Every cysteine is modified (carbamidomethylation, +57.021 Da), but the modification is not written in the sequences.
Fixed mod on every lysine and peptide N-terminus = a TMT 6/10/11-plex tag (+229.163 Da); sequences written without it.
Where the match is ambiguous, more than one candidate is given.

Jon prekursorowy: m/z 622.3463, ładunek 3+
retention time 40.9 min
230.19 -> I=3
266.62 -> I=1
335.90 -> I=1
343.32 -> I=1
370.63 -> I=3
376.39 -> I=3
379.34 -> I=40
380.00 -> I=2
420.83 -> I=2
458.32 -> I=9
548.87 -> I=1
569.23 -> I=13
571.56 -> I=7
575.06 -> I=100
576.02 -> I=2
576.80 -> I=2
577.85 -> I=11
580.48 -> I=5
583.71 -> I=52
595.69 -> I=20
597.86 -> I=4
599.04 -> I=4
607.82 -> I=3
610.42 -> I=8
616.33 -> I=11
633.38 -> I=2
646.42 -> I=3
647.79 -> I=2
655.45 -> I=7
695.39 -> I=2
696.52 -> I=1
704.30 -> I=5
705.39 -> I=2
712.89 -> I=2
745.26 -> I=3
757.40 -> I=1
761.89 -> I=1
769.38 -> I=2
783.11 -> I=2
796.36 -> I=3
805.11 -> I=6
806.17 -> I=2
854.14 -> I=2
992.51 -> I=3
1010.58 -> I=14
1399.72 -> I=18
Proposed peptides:
1. LDIPTGTT(ph)PQRK 95%
2. LDIPTGT(ph)TPQRK 5%
Molecular formula: C73[13C]8H140N19[15N]2O26P
Monoisotopic mass: 1864.0225 Da
Mass error: -2.9 ppm
Backbone bonds with an ion: 6 of 11
Protein match: Kinesin-like protein KIF11 (KIF11, P52732)
Position in protein: 919-930
Precursor neutral mass: 1864.017 Da
Residues whose order the peaks leave open: P4-T5, G6-T8, P9-R11
Peaks accounted for (best match): 343.32 b1 | 376.39 y1 | 379.34 y4(2+) | 420.83 y5-H3PO4(2+) | 458.32 b2 | 571.56 b3 | 599.04 y9-H3PO4(2+) | 616.33 parent-H2O(3+) | 655.45 y10-H3PO4(2+) | 695.39 y10-H2O(2+) | 704.30 y10(2+) | 769.38 b5 | 1010.58 b8-H3PO4

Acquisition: Origin (species): Homo sapiens. Recorded for this sample: strain: HEK293T; material: cells; extract: phosphopeptide enrichment (Fe-NTA); fraction: 6. Proteins were proteolysed with trypsin. Which instrument and fragmentation? Orbitrap Fusion Lumos and CID. Fragment m/z values are accurate only to about 0.5.